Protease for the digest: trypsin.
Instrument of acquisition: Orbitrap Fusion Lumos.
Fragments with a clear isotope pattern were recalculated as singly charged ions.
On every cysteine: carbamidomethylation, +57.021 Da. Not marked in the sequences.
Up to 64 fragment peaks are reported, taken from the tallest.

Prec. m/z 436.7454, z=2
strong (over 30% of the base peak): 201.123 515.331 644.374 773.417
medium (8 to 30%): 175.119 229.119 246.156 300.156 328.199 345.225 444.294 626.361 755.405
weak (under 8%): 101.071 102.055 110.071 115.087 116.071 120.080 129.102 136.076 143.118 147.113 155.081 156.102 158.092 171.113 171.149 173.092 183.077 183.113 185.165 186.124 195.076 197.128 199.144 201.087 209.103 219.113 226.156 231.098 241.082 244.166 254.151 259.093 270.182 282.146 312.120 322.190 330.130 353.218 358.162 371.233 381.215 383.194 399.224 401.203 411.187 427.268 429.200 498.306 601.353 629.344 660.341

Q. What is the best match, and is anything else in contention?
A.
* VEEAVVAR, probability 99%

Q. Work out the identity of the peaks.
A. 102.055 = imm. E, 143.118 = internal AV-CO, 158.092 = y1-NH3, 171.113 = internal AV, 171.149 = internal VV-CO, 173.092 = internal EA-CO, 175.119 = y1, 183.077 = internal EA-H2O, 199.144 = internal VV, 201.087 = internal EA, 201.123 = a2, 229.119 = b2, 231.098 = internal EE-CO, 241.082 = internal EE-H2O, 246.156 = y2, 259.093 = internal EE, 270.182 = internal AVV, 282.146 = internal EAV-H2O, 300.156 = internal EAV, 312.120 = internal EEA-H2O, 328.199 = y3-NH3, 330.130 = internal EEA, 345.225 = y3, 358.162 = b3, 399.224 = internal EAVV, 401.203 = a4, 411.187 = b4-H2O, 427.268 = y4-NH3, 429.200 = b4, 444.294 = y4, 498.306 = y5-NH3, 515.331 = y5, 626.361 = y6-H2O, 644.374 = y6, 755.405 = y7-H2O, 773.417 = y7

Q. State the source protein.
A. Ribosome biogenesis regulatory protein homolog (Rrs1, Q9CYH6), residues 84 to 91.

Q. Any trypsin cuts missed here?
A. The peptide contains none.